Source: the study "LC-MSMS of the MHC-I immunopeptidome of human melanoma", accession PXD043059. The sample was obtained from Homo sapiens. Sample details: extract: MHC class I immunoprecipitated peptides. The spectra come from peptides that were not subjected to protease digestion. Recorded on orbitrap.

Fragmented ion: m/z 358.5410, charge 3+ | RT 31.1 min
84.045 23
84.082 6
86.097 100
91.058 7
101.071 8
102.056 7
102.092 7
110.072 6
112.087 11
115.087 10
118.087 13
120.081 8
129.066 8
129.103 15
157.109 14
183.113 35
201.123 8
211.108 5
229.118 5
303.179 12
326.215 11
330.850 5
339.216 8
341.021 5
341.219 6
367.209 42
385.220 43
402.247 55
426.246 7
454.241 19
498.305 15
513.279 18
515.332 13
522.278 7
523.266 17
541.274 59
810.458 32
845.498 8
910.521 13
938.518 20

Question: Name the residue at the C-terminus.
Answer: Valine [V].

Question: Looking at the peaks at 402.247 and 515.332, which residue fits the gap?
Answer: Subtraction gives 113.085, which matches the residue mass of leucine or isoleucine (L/I) (113.084).

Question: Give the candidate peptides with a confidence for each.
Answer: EVRSSIRQV (99%)

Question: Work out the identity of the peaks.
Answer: {"84.045": "imm. E-H2O", "86.097": "imm. L/I", "101.071": "imm. Q", "102.056": "a1+", "112.087": "imm. R-NH3", "118.087": "y1+", "201.123": "a2+", "211.108": "b2-H2O+", "229.118": "b2+", "367.209": "b3-H2O+", "385.220": "b3+", "402.247": "y3+", "454.241": "b4-H2O+", "498.305": "y4-NH3+", "515.332": "y4+", "541.274": "b5-H2O+", "810.458": "b7-H2O+", "845.498": "y7+", "938.518": "b8-H2O+"}